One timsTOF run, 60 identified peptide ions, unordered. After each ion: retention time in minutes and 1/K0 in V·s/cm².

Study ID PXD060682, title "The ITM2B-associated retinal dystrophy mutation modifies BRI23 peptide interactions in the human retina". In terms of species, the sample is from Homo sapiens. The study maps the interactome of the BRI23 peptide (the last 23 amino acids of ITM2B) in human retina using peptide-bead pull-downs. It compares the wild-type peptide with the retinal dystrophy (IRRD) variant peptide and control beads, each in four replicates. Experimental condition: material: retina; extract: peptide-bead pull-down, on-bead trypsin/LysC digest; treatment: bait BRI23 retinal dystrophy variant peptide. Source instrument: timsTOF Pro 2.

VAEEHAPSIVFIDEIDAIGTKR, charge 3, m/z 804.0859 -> 1/K0 1.075, RT 38.2 min
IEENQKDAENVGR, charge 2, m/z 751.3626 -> 1/K0 1.002, RT 7.0 min
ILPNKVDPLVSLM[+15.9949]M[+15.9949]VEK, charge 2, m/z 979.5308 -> 1/K0 1.203, RT 41.0 min
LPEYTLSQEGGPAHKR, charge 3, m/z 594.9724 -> 1/K0 0.876, RT 14.8 min
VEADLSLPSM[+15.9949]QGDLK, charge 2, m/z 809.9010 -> 1/K0 1.082, RT 32.0 min
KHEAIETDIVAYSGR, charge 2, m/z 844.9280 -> 1/K0 1.099, RT 19.3 min
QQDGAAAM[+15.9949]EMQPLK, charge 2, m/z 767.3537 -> 1/K0 1.021, RT 21.1 min
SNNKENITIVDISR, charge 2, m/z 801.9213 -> 1/K0 1.044, RT 21.5 min
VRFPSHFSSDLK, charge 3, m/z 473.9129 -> 1/K0 0.826, RT 19.5 min
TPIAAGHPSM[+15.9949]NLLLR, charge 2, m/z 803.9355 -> 1/K0 1.144, RT 30.3 min
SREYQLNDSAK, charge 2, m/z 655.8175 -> 1/K0 0.938, RT 8.3 min
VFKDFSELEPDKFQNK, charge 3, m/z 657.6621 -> 1/K0 0.902, RT 27.0 min
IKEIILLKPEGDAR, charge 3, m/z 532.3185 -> 1/K0 0.891, RT 22.7 min
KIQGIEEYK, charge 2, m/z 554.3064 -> 1/K0 0.912, RT 11.9 min
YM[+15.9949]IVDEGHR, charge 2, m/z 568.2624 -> 1/K0 0.904, RT 13.4 min
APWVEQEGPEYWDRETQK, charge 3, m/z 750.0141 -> 1/K0 0.940, RT 28.2 min
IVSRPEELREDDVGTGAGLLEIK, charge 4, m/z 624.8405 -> 1/K0 0.933, RT 29.6 min
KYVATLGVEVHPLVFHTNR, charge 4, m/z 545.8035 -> 1/K0 0.865, RT 28.0 min
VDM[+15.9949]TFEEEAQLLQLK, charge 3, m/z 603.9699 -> 1/K0 0.885, RT 40.2 min
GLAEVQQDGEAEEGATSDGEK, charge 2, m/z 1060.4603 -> 1/K0 1.186, RT 13.7 min
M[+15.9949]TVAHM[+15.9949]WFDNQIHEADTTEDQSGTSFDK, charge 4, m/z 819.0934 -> 1/K0 1.007, RT 31.4 min
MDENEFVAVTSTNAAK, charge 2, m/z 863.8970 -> 1/K0 1.091, RT 25.8 min
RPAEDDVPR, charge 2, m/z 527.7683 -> 1/K0 0.865, RT 7.0 min
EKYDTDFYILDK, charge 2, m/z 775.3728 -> 1/K0 1.063, RT 29.7 min
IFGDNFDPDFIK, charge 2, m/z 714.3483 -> 1/K0 1.007, RT 36.8 min
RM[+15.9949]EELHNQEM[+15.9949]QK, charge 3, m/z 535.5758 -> 1/K0 0.813, RT 7.4 min
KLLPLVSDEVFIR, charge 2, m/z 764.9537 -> 1/K0 1.090, RT 36.7 min
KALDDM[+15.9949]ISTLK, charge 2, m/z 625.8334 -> 1/K0 0.966, RT 26.4 min
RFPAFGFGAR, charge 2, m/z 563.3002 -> 1/K0 0.911, RT 28.6 min
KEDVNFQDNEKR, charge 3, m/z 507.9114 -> 1/K0 0.782, RT 7.6 min
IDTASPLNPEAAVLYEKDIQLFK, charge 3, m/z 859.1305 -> 1/K0 1.129, RT 41.7 min
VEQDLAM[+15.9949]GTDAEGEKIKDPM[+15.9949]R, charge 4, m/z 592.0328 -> 1/K0 0.901, RT 20.2 min
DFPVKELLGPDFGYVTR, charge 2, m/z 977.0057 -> 1/K0 1.196, RT 41.1 min
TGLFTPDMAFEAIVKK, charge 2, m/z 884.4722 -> 1/K0 1.168, RT 40.4 min
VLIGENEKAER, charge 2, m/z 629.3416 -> 1/K0 0.965, RT 9.8 min
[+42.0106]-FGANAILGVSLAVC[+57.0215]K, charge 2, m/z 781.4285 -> 1/K0 1.080, RT 41.3 min
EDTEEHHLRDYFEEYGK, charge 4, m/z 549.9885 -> 1/K0 0.851, RT 25.3 min
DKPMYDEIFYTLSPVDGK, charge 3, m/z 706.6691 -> 1/K0 0.965, RT 39.8 min
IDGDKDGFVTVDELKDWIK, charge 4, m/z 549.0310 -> 1/K0 0.883, RT 38.9 min
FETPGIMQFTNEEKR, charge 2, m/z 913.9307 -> 1/K0 1.129, RT 30.4 min
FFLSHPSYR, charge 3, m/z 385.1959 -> 1/K0 0.751, RT 20.5 min
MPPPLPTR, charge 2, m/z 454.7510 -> 1/K0 0.809, RT 17.1 min
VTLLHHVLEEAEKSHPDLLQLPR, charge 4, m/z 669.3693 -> 1/K0 0.973, RT 36.9 min
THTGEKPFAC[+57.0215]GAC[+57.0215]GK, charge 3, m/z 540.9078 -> 1/K0 0.856, RT 11.6 min
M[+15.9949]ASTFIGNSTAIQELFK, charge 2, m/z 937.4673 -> 1/K0 1.216, RT 41.2 min
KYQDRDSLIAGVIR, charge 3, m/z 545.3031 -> 1/K0 0.833, RT 23.3 min
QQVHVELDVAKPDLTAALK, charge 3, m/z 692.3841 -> 1/K0 0.931, RT 30.8 min
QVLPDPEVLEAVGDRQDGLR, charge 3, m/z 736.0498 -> 1/K0 1.034, RT 34.9 min
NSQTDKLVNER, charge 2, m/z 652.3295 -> 1/K0 0.975, RT 8.6 min
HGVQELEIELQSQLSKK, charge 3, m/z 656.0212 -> 1/K0 0.949, RT 33.4 min
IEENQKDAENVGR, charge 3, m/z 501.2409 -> 1/K0 0.793, RT 7.0 min
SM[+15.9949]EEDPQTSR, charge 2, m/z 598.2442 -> 1/K0 0.874, RT 6.8 min
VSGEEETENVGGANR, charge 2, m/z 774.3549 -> 1/K0 0.989, RT 8.4 min
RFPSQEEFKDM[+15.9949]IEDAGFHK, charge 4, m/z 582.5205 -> 1/K0 0.866, RT 34.3 min
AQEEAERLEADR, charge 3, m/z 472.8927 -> 1/K0 0.788, RT 9.7 min
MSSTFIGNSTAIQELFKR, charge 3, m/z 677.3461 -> 1/K0 0.933, RT 39.0 min
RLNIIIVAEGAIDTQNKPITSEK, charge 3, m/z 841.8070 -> 1/K0 1.152, RT 35.6 min
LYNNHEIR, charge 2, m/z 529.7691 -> 1/K0 0.894, RT 7.9 min
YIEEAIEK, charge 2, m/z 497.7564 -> 1/K0 0.851, RT 13.8 min
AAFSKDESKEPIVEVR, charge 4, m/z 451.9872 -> 1/K0 0.808, RT 15.7 min